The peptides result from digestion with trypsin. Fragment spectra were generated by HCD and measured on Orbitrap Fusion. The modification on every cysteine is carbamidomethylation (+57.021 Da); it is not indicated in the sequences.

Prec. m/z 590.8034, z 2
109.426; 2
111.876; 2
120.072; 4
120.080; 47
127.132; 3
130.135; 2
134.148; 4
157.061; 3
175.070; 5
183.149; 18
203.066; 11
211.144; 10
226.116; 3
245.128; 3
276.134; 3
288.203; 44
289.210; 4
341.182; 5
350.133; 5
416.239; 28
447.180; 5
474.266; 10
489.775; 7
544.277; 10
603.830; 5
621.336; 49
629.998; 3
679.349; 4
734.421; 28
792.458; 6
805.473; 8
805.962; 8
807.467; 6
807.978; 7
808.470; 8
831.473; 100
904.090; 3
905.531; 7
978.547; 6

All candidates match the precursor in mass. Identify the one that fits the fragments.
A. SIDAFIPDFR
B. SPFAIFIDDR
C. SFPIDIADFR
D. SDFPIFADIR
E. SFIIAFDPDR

D fits best.

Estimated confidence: 99%
Ions assigned: {"120.080": "imm(F)", "175.070": "a(2)+", "183.149": "int. PI-CO", "203.066": "b(2)+", "211.144": "int. PI", "245.128": "int. FP", "288.203": "y(2)+", "350.133": "b(3)+", "416.239": "y(7)++", "447.180": "b(4)+", "474.266": "y(4)+", "489.775": "y(8)++", "544.277": "int. PIFAD", "621.336": "y(5)+", "734.421": "y(6)+", "831.473": "y(7)+", "978.547": "y(8)+"}